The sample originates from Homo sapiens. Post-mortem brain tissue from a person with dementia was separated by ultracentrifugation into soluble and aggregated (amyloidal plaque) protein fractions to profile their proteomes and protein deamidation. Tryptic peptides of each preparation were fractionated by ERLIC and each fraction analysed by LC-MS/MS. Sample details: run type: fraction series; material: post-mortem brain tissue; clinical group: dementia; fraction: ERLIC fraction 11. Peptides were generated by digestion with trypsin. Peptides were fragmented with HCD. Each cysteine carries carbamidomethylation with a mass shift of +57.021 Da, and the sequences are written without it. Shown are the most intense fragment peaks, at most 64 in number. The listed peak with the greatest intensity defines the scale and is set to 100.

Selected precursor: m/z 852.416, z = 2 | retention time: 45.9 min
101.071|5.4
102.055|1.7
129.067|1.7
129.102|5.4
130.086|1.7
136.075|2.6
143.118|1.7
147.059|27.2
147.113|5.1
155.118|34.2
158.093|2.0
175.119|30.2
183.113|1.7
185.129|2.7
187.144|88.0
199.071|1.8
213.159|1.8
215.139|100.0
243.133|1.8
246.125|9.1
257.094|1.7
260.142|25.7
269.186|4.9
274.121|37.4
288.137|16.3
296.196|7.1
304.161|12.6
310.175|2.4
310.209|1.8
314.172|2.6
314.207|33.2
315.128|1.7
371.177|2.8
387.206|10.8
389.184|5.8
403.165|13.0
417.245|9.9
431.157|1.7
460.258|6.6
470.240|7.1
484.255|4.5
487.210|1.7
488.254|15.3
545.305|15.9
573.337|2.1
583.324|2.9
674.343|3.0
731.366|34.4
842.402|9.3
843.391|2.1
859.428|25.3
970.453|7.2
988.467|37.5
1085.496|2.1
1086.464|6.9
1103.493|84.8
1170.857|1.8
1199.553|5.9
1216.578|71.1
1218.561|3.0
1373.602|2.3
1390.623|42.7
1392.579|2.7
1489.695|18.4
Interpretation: [+43.0058]-TLVMLDEQGEQLER (0.95)
Elemental formula: C70H118N20O27S | Explained intensity: 54% | From protein: Synaptosomal-associated protein 25 (SNAP25, P60880) | Protein positions: 46-59 | Taxon: Homo sapiens | Observed mass: 1702.817 Da
Peaks accounted for:
ion	m/z
imm(Q)	101.071
imm(E)	102.055
y1-NH3	158.093
y1	175.119
internal LV	213.159
internal LE-CO	215.139
internal LE	243.133
y2	304.161
internal EQG	315.128
y3	417.245
a4	460.258
b4-H2O	470.240
b4	488.254
y4	545.305
b5-H2O	583.324
y5	674.343
y6	731.366
y7-NH3	842.402
y7	859.428
y8-H2O	970.453
y8	988.467
y9-NH3	1086.464
y9	1103.493
y10-NH3	1199.553
y10	1216.578